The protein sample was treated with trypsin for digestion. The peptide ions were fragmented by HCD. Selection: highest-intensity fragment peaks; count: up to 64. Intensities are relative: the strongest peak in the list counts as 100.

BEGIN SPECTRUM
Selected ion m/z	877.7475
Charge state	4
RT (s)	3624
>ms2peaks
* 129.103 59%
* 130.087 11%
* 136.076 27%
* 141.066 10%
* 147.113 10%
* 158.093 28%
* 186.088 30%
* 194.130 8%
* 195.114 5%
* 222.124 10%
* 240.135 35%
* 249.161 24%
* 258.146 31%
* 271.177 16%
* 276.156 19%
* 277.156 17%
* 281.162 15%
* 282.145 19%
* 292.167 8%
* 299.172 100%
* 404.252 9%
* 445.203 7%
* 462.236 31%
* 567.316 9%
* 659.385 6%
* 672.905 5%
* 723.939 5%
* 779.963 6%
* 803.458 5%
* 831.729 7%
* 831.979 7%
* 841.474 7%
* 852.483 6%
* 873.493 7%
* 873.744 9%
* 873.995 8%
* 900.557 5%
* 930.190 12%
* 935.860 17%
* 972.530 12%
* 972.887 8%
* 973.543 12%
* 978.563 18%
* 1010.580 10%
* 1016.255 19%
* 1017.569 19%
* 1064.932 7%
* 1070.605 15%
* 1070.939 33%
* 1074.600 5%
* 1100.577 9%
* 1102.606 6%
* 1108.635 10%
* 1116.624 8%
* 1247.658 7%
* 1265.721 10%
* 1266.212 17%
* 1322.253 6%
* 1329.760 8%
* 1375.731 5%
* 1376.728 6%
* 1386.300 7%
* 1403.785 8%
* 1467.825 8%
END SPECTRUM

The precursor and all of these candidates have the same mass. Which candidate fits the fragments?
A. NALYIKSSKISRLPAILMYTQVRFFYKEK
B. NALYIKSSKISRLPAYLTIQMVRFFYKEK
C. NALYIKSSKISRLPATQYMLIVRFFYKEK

Option B. b and y ions matched to peaks: 13 for A, 15 for B and 13 for C.

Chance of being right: 99%
Ion assignments: 129.103: y1-H2O, 130.087: y1-NH3, 136.076: imm(Y), 147.113: y1, 158.093: a2, 186.088: b2, 249.161: int LY-CO, 258.146: y2-H2O, 271.177: a3, 276.156: y2, 277.156: int LY, 281.162: b3-H2O, 282.145: b3-NH3, 292.167: int YK, 299.172: b3, 404.252: y3, 462.236: b4, 567.316: y4, 873.493: parent-NH3^4+, 873.744: parent-NH3^4+ M+1, 873.995: parent-NH3^4+ M+2, 935.860: y23^3+, 978.563: y24^3+, 1010.580: b18^2+, 1016.255: y25^3+, 1070.605: y26^3+, 1070.939: y26^3+ M+1, 1116.624: y8, 1247.658: y9, 1375.731: y10, 1376.728: y10 M+1